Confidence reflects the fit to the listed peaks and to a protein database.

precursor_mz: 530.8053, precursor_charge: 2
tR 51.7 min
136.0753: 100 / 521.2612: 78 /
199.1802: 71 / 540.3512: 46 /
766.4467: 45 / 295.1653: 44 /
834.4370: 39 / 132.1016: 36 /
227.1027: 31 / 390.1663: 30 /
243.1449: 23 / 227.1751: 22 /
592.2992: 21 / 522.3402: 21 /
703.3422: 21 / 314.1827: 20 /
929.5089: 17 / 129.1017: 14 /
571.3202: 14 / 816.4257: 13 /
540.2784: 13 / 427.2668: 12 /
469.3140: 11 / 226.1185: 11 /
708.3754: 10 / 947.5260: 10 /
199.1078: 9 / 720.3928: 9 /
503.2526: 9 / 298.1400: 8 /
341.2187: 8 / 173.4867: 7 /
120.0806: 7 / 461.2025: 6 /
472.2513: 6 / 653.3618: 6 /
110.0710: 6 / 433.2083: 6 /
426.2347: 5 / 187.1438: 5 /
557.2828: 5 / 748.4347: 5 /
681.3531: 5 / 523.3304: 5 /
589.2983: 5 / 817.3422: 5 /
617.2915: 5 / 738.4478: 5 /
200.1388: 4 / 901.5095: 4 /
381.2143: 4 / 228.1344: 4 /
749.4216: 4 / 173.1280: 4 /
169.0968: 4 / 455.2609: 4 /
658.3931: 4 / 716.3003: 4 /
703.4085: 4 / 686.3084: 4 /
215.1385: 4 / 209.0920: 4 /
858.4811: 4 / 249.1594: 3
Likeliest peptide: LLNKAPEYL - secure, 99%
Modified residues: none | Calculated mass: 1059.5964 Da | Precursor mass error: -0.4 ppm | Matched intensity: 80% | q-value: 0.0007 | Organism: Homo sapiens | Neutral mass: 1059.596 Da | Order not fixed by the main ion series: P6-E7
Fragment annotation:
mz,ion
132.1016,y_1
295.1653,y_2
521.2612,y_4
592.2992,y_5
720.3928,y_6
834.4370,y_7
947.5260,y_8
227.1751,b_2
341.2187,b_3
469.3140,b_4
540.3512,b_5
766.4467,b_7
929.5089,b_8
503.2526,y_4-H2O
816.4257,y_7-H2O
522.3402,b_5-H2O
748.4347,b_7-H2O
749.4216,b_7-NH3
199.1802,a_2
738.4478,a_7
901.5095,a_8
169.0968,internal AP
199.1078,internal PE-CO
200.1388,internal KA
209.0920,internal PE-H2O
227.1027,internal PE
228.1344,internal LN
243.1449,internal NK
298.1400,internal APE
314.1827,internal NKA
390.1663,internal PEY
426.2347,internal KAPE
427.2668,internal LNKA
461.2025,internal APEY
136.0753,immonium Y

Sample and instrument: The specimen is from Homo sapiens. Sample details: run type: fraction series; strain: SK-N-MC expressing HLA-A*02:01; material: cells; health: Ewing sarcoma; treatment: untreated; extract: HLA class I peptides (bb7.2 immunoprecipitation); fraction: 9. Peptides analyzed as is, no protease digest. Tandem mass spectra were obtained on Orbitrap Fusion.